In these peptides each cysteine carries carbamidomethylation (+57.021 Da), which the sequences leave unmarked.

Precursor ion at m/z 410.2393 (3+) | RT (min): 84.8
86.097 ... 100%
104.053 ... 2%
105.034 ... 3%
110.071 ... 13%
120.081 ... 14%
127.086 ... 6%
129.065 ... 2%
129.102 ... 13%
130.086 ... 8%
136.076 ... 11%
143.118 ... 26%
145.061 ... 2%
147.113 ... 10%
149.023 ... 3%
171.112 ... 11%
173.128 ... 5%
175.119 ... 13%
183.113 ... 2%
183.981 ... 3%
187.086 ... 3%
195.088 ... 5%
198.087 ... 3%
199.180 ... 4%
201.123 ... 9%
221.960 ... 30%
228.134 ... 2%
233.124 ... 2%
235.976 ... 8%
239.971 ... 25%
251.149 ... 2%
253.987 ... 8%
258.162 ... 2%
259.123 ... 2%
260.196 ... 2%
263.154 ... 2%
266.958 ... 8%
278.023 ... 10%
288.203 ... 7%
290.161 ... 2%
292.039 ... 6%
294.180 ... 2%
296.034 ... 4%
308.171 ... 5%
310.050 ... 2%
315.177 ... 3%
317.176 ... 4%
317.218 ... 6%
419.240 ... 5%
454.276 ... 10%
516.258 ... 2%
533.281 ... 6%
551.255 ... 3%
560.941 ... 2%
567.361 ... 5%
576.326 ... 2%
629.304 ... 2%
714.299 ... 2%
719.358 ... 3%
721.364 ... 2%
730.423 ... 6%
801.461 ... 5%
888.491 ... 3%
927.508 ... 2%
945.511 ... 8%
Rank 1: LGLGSAYLHGLK 99%
Chemical formula: C57H93N15O15
Calculated mass: 1227.6976 Da
Bonds covered: 10 of 11
Stretches of unproven order: L1-G2
Interpreted peaks: 86.097 -> imm L/I; 110.071 -> imm H; 129.102 -> y(1)-H2O+; 130.086 -> y(1)-NH3+; 136.076 -> imm Y; 143.118 -> a(2)+; 145.061 -> int. GS; 147.113 -> y(1)+; 171.112 -> b(2)+; 195.088 -> int. HG; 228.134 -> int. GLG; 251.149 -> int. LH; 260.196 -> y(2)+; 308.171 -> int. LHG; 317.218 -> y(3)+; 454.276 -> y(4)+; 567.361 -> y(5)+; 730.423 -> y(6)+; 801.461 -> y(7)+; 888.491 -> y(8)+; 927.508 -> y(9)-H2O+; 945.511 -> y(9)+

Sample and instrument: The specimen is from Schistosoma mansoni. For digestion, trypsin was used.